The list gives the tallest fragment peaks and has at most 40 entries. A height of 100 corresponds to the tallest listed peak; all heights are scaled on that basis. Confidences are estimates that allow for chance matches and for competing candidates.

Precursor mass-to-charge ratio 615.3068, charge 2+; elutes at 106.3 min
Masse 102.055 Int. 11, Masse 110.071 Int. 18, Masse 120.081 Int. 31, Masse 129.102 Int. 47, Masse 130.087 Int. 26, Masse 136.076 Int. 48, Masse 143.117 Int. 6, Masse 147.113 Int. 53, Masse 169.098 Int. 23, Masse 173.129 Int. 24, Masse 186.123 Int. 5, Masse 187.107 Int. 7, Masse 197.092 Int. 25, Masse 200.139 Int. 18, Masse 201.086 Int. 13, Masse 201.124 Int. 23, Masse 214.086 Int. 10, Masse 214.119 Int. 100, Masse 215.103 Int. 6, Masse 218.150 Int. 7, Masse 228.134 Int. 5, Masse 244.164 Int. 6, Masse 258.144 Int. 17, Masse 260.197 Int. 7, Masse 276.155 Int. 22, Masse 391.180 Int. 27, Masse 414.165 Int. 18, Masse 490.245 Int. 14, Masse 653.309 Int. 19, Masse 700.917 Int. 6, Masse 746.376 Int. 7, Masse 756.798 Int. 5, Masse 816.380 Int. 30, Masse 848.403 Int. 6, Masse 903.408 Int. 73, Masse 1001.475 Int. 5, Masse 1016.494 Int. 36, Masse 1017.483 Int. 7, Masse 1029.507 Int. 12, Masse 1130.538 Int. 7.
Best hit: VNISYYVDEK
Probability correct: 0.99
Next best: none
Modifications: none
Precursor mass error: +1.2 ppm
Matched intensity: 78%
Bonds covered: 8 of 9
Protein match: Peroxisomal carnitine O-octanoyltransferase (CROT, Q9UKG9)
Species: Homo sapiens
Precursor neutral mass: 1228.599 Da
Peak annotations: 147.113: y_1, 276.155: y_2, 391.180: y_3, 653.309: y_5, 816.380: y_6, 903.408: y_7, 1016.494: y_8, 1130.538: y_9, 214.119: b_2, 129.102: y_1-H2O, 130.087: y_1-NH3, 258.144: y_2-H2O, 197.092: b_2-NH3, 186.123: a_2, 173.129: internal IS-CO, 187.107: internal VD-CO, 200.139: internal NI-CO, 201.124: internal IS, 215.103: internal VD, 228.134: internal NI, 414.165: internal SYY, 102.055: immonium E, 136.076: immonium Y

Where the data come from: The sample under study is from Homo sapiens. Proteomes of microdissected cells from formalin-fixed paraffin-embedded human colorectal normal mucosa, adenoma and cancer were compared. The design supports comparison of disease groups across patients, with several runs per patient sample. Sample details: material: colorectal tissue, microdissected cells (FFPE); clinical group: cancer. Spectra were acquired by HCD fragmentation.